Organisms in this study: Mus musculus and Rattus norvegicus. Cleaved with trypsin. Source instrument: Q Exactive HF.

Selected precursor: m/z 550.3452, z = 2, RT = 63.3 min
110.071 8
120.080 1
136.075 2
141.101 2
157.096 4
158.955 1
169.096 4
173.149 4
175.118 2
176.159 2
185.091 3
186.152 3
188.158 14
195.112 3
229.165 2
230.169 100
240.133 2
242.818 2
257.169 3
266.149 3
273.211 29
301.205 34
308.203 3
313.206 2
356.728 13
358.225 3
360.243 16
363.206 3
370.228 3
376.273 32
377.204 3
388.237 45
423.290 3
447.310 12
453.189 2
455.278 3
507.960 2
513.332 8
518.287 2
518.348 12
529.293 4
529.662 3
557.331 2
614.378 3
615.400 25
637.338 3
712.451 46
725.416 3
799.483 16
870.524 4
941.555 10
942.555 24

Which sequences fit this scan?
- [TMT6plex]-ASPPAAK[TMT6plex] | confident, 99%

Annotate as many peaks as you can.
376.273 y1+
447.310 y2+
518.348 y3+
615.400 y4+
308.203 y4++
712.451 y5+
356.728 y5++
799.483 y6+
301.205 b1+
388.237 b2+
370.228 b2-H2O+
273.211 a1+
360.243 a2+
141.101 int PA-CO
157.096 int SP-CO
169.096 int PA
185.091 int SP
195.112 int PP
240.133 int PAA
266.149 int PPA
230.169 cleaved tag